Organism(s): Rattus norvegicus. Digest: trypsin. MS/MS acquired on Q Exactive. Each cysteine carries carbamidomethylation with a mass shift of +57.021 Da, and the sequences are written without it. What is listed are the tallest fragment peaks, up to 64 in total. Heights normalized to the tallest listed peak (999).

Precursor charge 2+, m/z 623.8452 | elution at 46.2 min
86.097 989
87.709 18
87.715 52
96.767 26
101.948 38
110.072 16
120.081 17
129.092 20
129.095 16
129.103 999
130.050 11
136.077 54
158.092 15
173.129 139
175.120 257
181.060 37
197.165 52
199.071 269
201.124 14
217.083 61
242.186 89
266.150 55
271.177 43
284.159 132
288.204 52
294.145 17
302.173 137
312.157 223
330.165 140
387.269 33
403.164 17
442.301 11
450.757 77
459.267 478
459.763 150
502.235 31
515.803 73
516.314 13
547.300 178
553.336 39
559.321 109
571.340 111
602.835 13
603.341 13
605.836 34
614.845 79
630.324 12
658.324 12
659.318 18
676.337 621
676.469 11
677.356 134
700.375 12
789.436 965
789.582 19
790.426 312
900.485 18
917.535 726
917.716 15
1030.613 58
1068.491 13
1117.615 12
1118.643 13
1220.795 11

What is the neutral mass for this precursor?
1245.676 Da, found by subtracting 1.00728 from the m/z and multiplying the difference by 2.

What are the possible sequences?
[Acetyl]-SSIKIECVLR
Confidence in the match: confident
Other contenders: -

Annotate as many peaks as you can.
175.120 (y1), 288.204 (y2), 387.269 (y3), 547.300 (y4), 676.337 (y5), 789.436 (y6), 917.535 (y7), 459.267 (y7^2), 1030.613 (y8), 515.803 (y8^2), 559.321 (y9^2), 130.050 (b1), 217.083 (b2), 330.165 (b3), 571.340 (b5), 700.375 (b6), 158.092 (y1-NH3), 271.177 (y2-NH3), 658.324 (y5-H2O), 659.318 (y5-NH3), 900.485 (y7-NH3), 450.757 (y7-NH3^2), 199.071 (b2-H2O), 312.157 (b3-H2O), 553.336 (b5-H2O), 302.173 (a3), 614.845 (prec-H2O^2), 173.129 (int. SI-CO), 201.124 (int. SI), 242.186 (int. IK), 403.164 (int. IEC), 442.301 (int. SIKI), 502.235 (int. IECV), 86.097 (immonium L/I)

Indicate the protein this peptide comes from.
Regucalcin (Rgn, Q03336), residues 2 to 11.